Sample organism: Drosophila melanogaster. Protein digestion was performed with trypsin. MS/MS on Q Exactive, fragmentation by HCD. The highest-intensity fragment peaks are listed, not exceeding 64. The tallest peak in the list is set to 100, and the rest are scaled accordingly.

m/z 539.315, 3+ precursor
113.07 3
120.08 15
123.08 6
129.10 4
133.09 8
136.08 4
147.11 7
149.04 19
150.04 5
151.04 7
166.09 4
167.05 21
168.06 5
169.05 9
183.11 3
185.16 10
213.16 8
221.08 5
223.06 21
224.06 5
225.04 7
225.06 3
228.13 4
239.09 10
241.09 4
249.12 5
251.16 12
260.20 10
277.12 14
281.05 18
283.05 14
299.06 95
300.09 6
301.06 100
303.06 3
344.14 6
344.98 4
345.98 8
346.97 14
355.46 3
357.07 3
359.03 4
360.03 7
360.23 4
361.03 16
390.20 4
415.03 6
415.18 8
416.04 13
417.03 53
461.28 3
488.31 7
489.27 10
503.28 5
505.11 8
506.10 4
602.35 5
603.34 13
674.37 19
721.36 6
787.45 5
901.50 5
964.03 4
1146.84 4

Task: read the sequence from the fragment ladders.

The precursor ion (m/z 539.315, charge 3+) has a neutral mass of 1614.923 Da.

From a start of water plus a proton (19.018), the y ions read from the C-terminal end:
y1 147.11: +128.09 = K
y2 260.20: +113.09 = L/I
y4 488.31: +228.11 = possibly D + L/I, or E + V, or M + P (order not shown)
y5 603.34: +115.03 = D
y6 674.37: +71.03 = A
y7 787.45: +113.08 = L/I
y8 901.50: +114.05 = N
Final y -> MH+: 714.43 = residues left unassigned

b series | from N-terminus | start H+ (1.007):
b2 213.16: +212.15 = possibly L/I + V (order not shown)
b3 360.23: +147.07 = F
b4 489.27: +129.04 = E
b5 602.35: +113.08 = L/I

Joining the ladders at b 602.35 and y 901.50: 113.09 = L/I

These singly charged ions give only part of the sequence: [212.15 Da]FELLNLAD[228.11 Da]LK. L = Leu or Ile.

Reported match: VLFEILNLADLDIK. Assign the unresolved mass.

212.15 = VL (calculated 212.152)
228.11 = LD (calculated 228.111)
The peptide's calculated mass is 1614.923 Da.

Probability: 99%
Assigned peaks:
147.11	y1
260.20	y2
488.31	y4
603.34	y5
674.37	y6
787.45	y7
901.50	y8
213.16	b2
360.23	b3
489.27	b4
602.35	b5
129.10	y1-H2O
185.16	a2
461.28	a4
120.08	F immonium